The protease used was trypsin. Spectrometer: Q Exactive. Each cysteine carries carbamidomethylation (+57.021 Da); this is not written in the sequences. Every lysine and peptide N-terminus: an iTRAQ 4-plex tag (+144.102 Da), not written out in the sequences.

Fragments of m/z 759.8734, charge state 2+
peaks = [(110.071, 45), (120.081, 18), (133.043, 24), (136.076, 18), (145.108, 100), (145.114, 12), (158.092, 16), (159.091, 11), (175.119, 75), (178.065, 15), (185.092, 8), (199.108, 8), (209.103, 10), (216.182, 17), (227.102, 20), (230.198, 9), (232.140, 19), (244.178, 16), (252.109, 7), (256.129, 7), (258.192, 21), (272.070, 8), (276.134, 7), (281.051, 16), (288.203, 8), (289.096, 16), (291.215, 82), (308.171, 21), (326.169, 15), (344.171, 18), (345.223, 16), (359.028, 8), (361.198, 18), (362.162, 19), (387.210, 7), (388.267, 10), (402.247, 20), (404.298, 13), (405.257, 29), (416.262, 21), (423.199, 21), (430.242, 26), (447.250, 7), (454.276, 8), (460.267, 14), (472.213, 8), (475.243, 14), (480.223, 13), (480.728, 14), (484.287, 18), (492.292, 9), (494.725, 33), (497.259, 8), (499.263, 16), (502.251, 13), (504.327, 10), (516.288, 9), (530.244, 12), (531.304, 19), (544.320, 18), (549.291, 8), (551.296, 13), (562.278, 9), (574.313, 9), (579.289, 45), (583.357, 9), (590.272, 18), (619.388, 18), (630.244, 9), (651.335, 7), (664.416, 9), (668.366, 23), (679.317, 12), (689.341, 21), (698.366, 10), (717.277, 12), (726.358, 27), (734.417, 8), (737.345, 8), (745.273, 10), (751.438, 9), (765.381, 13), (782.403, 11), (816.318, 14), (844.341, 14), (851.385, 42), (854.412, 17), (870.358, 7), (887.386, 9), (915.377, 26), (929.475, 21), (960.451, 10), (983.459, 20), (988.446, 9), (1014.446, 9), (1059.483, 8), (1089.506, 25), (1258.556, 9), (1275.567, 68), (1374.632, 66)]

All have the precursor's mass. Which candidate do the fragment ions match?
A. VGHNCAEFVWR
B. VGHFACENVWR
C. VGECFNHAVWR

VGECFNHAVWR, option C.

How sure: 0.99
Fragment annotation: 110.07 (immonium H), 120.08 (immonium F), 133.04 (immonium C(cam)), 145.11 (intact tag), 158.09 (y1-17), 159.09 (immonium W), 175.12 (y1), 216.18 (a1), 244.18 (b1), 308.17 (int HAV), 326.17 (y5-17^2), 344.17 (y2-17), 361.20 (y2), 402.25 (a3), 430.24 (b3), 460.27 (y3), 494.73 (b7^2), 530.24 (b8^2), 531.30 (y4), 562.28 (a4), 590.27 (b4), 651.34 (y5-17), 668.37 (y5), 737.35 (b5), 765.38 (y6-17), 782.40 (y6), 851.39 (b6), 929.48 (y7), 960.45 (a7), 988.45 (b7), 1059.48 (b8), 1089.51 (y8), 1275.57 (y10)